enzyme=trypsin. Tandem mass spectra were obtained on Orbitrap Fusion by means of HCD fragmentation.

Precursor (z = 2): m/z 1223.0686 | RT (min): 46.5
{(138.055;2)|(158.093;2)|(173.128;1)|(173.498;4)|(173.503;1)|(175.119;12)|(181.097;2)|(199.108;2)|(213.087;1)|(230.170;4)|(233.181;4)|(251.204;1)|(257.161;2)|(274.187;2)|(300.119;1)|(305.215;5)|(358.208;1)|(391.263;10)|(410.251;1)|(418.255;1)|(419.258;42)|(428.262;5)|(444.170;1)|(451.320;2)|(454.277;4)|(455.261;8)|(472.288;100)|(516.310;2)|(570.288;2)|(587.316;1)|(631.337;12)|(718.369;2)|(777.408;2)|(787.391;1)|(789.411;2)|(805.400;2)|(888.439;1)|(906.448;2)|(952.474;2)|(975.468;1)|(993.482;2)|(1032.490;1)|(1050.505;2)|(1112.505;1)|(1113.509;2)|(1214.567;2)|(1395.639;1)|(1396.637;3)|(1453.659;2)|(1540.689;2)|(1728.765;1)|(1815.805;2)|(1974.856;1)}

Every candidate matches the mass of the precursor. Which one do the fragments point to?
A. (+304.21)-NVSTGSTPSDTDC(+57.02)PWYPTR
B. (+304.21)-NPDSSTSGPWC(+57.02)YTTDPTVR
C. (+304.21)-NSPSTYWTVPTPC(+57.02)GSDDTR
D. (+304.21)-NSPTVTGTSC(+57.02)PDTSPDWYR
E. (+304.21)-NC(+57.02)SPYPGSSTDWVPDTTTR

B fits best.

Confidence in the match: 0.99
Peak identities: y1 at 175.119; y2 at 274.187; y4 at 472.288; y5 at 587.316; y7 at 789.411; y8 at 952.474; y9 at 1112.505; y11 at 1395.639; b1 at 419.258; b2 at 516.310; b3 at 631.337; b4 at 718.369; b5 at 805.400; b6 at 906.448; b7 at 993.482; b8 at 1050.505; y1-NH3 at 158.093; y2-NH3 at 257.161; y3-NH3 at 358.208; y4-H2O at 454.277; y4-NH3 at 455.261; y5-NH3 at 570.288; b5-H2O at 787.391; b6-H2O at 888.439; b7-H2O at 975.468; b8-H2O at 1032.490; a1 at 391.263; a5 at 777.408; precursor-NH3^2+ at 1214.567; PT-H2O internal at 181.097; PT internal at 199.108; PD internal at 213.087; PDS internal at 300.119; PWC(+57.02) internal at 444.170; intact tag at 305.215